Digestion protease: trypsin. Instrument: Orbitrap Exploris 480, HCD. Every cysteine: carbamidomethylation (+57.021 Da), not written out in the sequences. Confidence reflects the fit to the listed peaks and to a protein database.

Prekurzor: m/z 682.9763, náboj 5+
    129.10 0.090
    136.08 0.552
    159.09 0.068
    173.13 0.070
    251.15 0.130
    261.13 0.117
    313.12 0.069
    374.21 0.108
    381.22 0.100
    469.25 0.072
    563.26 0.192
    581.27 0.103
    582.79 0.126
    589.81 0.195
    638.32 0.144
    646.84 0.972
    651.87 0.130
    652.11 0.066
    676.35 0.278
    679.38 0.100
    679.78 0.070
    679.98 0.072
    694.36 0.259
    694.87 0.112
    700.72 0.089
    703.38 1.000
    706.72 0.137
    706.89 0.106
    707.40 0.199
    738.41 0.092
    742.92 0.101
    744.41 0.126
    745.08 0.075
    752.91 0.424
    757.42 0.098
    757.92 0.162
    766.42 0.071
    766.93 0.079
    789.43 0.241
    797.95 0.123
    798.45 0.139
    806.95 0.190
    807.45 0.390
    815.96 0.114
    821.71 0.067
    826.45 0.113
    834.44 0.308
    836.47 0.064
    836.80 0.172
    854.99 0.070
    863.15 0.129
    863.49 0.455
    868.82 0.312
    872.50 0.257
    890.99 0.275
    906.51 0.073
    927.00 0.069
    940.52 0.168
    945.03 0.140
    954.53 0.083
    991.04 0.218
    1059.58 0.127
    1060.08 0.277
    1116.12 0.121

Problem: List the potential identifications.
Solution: ESNIHLIPYIIHTVLYVLNTTRATSREEK, probability 99%

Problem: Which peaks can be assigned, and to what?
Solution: 589.81 [y10²⁺], 646.84 [y11²⁺], 703.38 [y12²⁺], 469.25 [y12³⁺], 752.91 [y13²⁺], 834.44 [y14²⁺], 890.99 [y15²⁺], 940.52 [y16²⁺], 991.04 [y17²⁺], 1059.58 [y18²⁺], 706.72 [y18³⁺], 1116.12 [y19²⁺], 744.41 [y19³⁺], 836.47 [y21³⁺], 868.82 [y22³⁺], 906.51 [y23³⁺], 581.27 [b5], 694.36 [b6], 807.45 [b7], 766.42 [b13²⁺], 815.96 [b14²⁺], 872.50 [b15²⁺], 745.08 [b19³⁺], 129.10 [y1-H2O], 638.32 [y11-NH3²⁺], 694.87 [y12-NH3²⁺], 313.12 [b3-H2O], 563.26 [b5-H2O], 676.35 [b6-H2O], 789.43 [b7-H2O], 706.89 [b12-H2O²⁺], 757.42 [b13-H2O²⁺], 806.95 [b14-H2O²⁺], 863.49 [b15-H2O²⁺], 945.03 [b16-H2O²⁺], 679.38 [precursor-H2O⁵⁺], 251.15 [int(IH)], 261.13 [int(PY)], 374.21 [int(IPY)], 136.08 [imm. Y], 757.92 [b13-H2O²⁺ isotope], 766.93 [b13²⁺ isotope], 836.80 [y21³⁺ isotope], 1060.08 [y18²⁺ isotope]